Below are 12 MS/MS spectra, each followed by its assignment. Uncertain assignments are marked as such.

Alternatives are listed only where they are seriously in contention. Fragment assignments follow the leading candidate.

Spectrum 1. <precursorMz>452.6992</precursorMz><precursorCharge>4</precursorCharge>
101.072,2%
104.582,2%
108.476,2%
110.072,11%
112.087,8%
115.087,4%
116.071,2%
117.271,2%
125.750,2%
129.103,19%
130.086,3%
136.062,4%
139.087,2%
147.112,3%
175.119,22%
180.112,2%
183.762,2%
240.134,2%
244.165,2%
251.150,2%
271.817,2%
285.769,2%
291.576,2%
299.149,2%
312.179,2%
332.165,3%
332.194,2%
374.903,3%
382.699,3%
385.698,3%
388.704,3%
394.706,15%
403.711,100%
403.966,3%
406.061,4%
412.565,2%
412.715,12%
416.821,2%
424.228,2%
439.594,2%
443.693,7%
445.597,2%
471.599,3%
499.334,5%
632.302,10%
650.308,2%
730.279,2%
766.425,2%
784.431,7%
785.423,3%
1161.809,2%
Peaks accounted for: none made
Rank 1: not identified

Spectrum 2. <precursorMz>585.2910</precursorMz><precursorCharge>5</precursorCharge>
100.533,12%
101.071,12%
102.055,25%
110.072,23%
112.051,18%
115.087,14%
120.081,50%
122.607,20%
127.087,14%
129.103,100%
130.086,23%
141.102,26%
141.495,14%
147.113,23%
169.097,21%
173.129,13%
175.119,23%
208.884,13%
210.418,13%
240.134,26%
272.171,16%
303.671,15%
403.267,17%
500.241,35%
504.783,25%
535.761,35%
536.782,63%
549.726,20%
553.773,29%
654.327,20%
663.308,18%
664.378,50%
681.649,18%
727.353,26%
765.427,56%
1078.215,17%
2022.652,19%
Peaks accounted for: none made
Rank 1: unassigned

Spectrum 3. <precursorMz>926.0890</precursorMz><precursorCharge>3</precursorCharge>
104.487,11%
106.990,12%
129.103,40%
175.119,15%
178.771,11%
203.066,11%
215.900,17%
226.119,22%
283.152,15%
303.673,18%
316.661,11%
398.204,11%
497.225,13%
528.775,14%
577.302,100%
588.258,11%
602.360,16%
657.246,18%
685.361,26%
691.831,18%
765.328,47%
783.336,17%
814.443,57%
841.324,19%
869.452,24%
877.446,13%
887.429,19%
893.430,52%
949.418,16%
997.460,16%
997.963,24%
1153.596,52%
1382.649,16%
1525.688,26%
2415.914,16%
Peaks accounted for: none made
Rank 1: unidentified

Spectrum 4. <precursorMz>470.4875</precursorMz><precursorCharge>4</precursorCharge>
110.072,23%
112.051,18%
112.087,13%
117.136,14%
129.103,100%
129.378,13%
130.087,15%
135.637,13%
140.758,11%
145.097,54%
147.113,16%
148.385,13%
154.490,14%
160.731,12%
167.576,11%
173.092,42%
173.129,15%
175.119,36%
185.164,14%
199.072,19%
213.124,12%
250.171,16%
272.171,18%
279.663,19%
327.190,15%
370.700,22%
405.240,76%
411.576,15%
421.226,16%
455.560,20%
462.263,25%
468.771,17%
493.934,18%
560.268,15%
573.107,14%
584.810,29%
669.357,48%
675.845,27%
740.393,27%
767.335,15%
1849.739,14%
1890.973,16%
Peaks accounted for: none made
Rank 1: not identified

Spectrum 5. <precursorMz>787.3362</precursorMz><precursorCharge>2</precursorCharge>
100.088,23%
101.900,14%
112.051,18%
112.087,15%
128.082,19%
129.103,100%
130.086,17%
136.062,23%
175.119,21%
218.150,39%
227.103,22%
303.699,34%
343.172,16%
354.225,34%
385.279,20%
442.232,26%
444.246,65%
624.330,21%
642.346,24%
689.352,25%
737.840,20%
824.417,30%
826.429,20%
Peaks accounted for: none made
Rank 1: no peptide assigned

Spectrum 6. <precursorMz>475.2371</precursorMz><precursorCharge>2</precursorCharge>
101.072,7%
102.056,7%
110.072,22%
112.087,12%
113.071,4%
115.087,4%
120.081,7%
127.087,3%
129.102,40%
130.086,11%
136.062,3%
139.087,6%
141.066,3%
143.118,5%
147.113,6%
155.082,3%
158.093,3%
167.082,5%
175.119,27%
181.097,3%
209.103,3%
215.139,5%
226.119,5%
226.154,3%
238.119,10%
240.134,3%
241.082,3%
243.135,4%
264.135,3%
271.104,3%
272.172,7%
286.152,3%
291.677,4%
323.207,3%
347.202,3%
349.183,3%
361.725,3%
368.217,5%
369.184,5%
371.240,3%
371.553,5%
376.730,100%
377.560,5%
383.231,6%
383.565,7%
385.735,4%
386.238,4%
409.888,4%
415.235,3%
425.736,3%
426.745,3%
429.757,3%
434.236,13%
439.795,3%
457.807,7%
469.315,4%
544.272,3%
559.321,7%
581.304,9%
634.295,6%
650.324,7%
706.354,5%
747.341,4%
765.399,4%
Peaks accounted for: none made
Rank 1: unassigned

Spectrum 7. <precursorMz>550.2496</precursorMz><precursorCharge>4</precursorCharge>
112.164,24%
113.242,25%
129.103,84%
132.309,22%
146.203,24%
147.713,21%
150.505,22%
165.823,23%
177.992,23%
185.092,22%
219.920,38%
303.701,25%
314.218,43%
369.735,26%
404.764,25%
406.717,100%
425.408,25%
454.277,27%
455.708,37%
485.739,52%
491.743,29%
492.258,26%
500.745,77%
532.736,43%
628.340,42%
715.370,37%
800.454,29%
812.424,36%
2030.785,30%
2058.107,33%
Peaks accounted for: none made
Rank 1: no confident match

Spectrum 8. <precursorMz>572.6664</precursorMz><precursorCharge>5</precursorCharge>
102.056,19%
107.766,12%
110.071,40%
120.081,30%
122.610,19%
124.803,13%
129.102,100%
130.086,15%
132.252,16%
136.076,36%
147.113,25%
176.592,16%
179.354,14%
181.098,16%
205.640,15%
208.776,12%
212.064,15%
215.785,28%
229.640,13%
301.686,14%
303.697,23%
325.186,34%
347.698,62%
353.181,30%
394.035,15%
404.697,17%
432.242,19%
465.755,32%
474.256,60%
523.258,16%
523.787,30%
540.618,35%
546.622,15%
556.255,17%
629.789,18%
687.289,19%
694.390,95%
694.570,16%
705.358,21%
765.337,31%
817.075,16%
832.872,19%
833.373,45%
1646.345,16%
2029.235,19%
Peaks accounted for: none made
Rank 1: none found

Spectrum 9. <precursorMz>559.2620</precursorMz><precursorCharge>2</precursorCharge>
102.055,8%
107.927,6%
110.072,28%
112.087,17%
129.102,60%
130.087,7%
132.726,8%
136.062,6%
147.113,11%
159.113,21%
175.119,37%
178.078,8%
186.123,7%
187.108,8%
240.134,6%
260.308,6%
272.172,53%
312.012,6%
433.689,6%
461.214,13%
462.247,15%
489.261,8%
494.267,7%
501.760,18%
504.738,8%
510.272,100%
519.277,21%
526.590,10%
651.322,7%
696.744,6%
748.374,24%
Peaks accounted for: none made
Rank 1: no reliable match

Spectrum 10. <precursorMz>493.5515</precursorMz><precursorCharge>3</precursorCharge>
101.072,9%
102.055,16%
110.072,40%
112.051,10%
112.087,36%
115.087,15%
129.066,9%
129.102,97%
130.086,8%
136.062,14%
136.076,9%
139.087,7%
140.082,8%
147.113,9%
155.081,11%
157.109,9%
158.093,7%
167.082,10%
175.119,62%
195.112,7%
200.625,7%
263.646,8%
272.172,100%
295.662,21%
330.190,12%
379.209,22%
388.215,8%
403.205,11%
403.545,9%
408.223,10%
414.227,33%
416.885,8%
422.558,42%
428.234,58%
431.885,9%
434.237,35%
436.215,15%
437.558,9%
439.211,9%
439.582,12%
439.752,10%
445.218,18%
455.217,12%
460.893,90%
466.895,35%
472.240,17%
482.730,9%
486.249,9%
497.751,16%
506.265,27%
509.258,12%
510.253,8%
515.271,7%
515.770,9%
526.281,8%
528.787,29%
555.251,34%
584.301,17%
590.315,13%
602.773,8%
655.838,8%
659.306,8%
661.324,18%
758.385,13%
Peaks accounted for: none made
Rank 1: no confident match

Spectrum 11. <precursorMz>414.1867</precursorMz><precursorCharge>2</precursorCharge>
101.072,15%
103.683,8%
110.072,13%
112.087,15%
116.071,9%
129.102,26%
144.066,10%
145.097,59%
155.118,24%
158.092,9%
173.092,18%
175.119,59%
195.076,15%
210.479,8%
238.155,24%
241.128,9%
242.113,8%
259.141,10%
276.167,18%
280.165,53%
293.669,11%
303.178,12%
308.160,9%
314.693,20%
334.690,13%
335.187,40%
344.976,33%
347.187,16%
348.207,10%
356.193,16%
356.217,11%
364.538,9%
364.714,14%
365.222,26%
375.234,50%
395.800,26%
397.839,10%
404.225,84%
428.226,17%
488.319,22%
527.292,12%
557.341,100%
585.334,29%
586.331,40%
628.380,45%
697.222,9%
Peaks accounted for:
112.087: imm R-NH3
158.092: y1-NH3
175.119: y1
375.234: y3
557.341: y5-H3PO4
Rank 1: DGT[+79.9663]VTVR
Match confidence: firm
Calculated mass: 826.3586 Da; Explained intensity: 21%

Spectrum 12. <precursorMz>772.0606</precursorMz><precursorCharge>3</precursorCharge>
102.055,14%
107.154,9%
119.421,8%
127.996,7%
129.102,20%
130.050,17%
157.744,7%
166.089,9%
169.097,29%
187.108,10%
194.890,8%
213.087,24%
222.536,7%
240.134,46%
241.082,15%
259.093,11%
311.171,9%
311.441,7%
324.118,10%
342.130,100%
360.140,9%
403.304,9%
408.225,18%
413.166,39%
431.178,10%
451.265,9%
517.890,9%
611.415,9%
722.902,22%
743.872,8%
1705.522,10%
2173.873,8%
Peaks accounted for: none made
Rank 1: no peptide assigned

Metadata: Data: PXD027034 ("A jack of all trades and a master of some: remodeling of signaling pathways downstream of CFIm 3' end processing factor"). Derived from Homo sapiens. Which instrument? Q Exactive HF.